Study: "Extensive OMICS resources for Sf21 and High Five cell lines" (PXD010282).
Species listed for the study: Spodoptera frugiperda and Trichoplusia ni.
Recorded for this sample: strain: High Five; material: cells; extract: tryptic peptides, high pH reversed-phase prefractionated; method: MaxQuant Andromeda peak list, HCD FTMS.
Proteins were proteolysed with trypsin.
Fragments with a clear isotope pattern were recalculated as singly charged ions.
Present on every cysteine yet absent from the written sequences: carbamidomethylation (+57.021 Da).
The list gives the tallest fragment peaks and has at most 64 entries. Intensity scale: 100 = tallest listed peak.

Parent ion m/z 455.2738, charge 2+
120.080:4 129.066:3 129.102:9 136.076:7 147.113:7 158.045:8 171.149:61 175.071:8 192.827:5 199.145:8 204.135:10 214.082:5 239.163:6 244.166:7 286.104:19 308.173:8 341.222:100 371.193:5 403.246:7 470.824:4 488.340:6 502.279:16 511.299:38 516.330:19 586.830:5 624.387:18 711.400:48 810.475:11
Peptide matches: {"VVN[Deamidated]GVVPPK": 0.95}
Chemical formula: C42H72N10O12
Error: -0.1 ppm
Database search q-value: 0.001
Species: Trichoplusia ni
Measured neutral mass: 908.533 Da
Peak assignments: 129.102 [y1-H2O], 147.113 [y1], 171.149 [a2], 199.145 [b2], 244.166 [y2], 341.222 [y3], 371.193 [b4], 711.400 [y7], 810.475 [y8]